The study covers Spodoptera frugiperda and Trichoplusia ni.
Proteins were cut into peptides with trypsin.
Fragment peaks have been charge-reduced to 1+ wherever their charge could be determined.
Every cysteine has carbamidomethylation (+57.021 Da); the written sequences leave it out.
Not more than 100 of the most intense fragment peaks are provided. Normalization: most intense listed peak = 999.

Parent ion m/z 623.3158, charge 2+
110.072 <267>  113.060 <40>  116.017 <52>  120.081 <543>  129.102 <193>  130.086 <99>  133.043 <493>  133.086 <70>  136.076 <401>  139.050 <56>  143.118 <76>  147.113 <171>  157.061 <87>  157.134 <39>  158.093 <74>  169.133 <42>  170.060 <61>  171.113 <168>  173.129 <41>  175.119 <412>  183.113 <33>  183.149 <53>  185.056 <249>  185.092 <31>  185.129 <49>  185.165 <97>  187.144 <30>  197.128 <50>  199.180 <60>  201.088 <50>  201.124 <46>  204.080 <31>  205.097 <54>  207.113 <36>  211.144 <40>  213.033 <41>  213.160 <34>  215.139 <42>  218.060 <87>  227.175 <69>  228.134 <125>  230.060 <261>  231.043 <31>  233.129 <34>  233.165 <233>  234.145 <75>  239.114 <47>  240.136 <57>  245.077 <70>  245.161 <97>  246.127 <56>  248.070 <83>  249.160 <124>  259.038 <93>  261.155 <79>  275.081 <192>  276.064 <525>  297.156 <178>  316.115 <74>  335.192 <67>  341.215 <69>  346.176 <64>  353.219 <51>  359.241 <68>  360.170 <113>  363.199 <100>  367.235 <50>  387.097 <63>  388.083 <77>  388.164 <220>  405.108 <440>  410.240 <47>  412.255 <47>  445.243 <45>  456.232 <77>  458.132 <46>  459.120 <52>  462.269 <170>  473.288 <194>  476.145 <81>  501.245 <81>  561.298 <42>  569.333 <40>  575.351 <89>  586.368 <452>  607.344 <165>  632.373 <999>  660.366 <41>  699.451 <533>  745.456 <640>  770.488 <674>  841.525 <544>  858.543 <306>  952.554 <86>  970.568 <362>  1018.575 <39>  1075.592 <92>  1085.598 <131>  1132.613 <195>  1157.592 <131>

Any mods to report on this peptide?
No reportable modification.

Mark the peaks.
133.043 = a1, 158.093 = y1-NH3, 175.119 = y1, 248.070 = a2, 276.064 = b2, 316.115 = int(DEA), 341.215 = int(LLN), 359.241 = y3, 387.097 = b3-H2O, 405.108 = b3, 412.255 = int(ALLN), 458.132 = b4-H2O, 473.288 = y4, 476.145 = b4, 586.368 = y5, 699.451 = y6, 770.488 = y7, 841.525 = y8, 952.554 = y9-H2O, 970.568 = y9, 1085.598 = y10

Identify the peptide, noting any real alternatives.
CDEAALLNALR
Probability: 0.99

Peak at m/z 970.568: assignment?
m/z 970.568 is identified as y9, representing the last 9 residues (EAALLNALR), charge 1+.

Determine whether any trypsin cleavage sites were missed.
Zero missed sites.

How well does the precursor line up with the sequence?
Taking 623.3164 as the calculated m/z, the error equals -1.0 ppm.

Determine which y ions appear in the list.
y1, y3, y4, y5, y6, y7, y8, y9 and y10.